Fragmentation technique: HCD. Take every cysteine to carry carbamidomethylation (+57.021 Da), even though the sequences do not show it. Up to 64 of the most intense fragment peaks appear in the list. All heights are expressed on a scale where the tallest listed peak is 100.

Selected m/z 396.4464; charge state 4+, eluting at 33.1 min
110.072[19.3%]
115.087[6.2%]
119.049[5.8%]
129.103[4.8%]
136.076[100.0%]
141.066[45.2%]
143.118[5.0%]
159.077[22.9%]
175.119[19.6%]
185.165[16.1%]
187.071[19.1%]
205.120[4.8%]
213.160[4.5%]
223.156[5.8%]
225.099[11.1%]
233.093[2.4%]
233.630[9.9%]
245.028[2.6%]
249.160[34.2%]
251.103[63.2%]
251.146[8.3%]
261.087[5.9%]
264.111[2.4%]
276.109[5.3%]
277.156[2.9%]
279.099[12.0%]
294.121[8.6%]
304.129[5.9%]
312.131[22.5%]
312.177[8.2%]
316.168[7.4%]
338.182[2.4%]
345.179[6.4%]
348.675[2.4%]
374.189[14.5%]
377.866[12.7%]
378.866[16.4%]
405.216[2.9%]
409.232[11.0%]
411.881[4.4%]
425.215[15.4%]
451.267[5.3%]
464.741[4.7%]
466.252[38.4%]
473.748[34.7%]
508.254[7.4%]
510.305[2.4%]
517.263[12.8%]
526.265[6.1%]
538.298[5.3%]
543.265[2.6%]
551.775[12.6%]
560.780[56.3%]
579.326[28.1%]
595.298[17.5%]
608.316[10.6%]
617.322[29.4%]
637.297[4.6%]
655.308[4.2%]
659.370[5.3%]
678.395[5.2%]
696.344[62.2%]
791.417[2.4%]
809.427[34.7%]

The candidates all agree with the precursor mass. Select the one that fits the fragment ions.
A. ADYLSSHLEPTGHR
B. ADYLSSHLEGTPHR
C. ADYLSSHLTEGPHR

C, peptide ADYLSSHLTEGPHR.

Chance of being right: 0.99
Assignments: 110.072 = imm. H, 136.076 = imm. Y, 159.077 = a(2), 175.119 = y(1), 187.071 = b(2), 205.120 = y(3)^2+, 225.099 = internal-SH, 233.630 = y(4)^2+, 249.160 = internal-YL-CO, 251.103 = internal-DY-CO, 277.156 = internal-YL, 279.099 = internal-DY, 294.121 = internal-SSH-H2O, 312.131 = internal-SSH, 312.177 = y(2), 316.168 = y(8)^3+, 338.182 = internal-SHL, 345.179 = y(9)^3+, 348.675 = y(6)^2+, 374.189 = y(10)^3+, 405.216 = y(7)^2+, 409.232 = y(3), 411.881 = y(11)^3+, 425.215 = internal-LSSH, 464.741 = y(8)-H2O^2+, 466.252 = y(4), 473.748 = y(8)^2+, 508.254 = y(9)-H2O^2+, 517.263 = y(9)^2+, 551.775 = y(10)-H2O^2+, 560.780 = y(10)^2+, 595.298 = y(5), 608.316 = y(11)-H2O^2+, 617.322 = y(11)^2+, 696.344 = y(6), 791.417 = y(7)-H2O, 809.427 = y(7)